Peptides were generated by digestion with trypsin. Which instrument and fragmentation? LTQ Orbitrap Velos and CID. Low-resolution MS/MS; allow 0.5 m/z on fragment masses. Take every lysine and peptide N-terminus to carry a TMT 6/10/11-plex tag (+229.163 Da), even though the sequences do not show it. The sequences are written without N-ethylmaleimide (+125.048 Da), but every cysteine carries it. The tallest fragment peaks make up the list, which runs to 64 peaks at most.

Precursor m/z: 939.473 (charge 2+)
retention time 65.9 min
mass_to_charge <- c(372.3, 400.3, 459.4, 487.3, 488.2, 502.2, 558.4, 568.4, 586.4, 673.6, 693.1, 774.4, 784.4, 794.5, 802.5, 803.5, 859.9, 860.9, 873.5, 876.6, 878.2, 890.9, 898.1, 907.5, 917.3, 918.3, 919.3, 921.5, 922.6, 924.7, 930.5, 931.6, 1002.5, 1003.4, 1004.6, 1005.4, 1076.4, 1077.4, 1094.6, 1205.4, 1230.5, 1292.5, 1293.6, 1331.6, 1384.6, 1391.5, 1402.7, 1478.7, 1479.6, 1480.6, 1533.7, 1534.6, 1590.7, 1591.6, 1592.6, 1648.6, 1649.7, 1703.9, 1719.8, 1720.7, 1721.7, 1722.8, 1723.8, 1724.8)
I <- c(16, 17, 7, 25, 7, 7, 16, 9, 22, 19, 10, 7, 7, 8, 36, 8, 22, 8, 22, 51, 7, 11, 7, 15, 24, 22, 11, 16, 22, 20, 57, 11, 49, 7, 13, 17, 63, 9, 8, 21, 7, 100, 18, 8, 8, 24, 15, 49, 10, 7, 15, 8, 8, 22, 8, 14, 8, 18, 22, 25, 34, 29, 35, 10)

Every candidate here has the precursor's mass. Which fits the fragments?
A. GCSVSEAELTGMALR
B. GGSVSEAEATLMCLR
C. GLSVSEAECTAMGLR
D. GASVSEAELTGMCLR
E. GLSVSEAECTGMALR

Answer: C
How many b and y ions match? 7 for A, 4 for B, 21 for C, 5 for D and 19 for E.

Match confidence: firm, 99%
Assignments: a2+ 372.3 | b2+ 400.3 | a3+ 459.4 | b3+ 487.3 | b3+ isotope 488.2 | a4+ 558.4 | b4-H2O+ 568.4 | b4+ 586.4 | b5+ 673.6 | a6+ 774.4 | b6-H2O+ 784.4 | b6+ 802.5 | b6+ isotope 803.5 | b7+ 873.5 | y7+ 876.6 | precursor-H2O++ 930.5 | b8+ 1002.5 | b8+ isotope 1003.4 | y8+ 1005.4 | y9+ 1076.4 | y9+ isotope 1077.4 | y10+ 1205.4 | b9+ 1230.5 | y11+ 1292.5 | y11+ isotope 1293.6 | b10+ 1331.6 | b11-H2O+ 1384.6 | y12+ 1391.5 | b11+ 1402.7 | y13+ 1478.7 | y13+ isotope 1479.6 | b12+ 1533.7 | b12+ isotope 1534.6 | b13+ 1590.7 | y14+ 1591.6 | y14+ isotope 1592.6 | b14+ 1703.9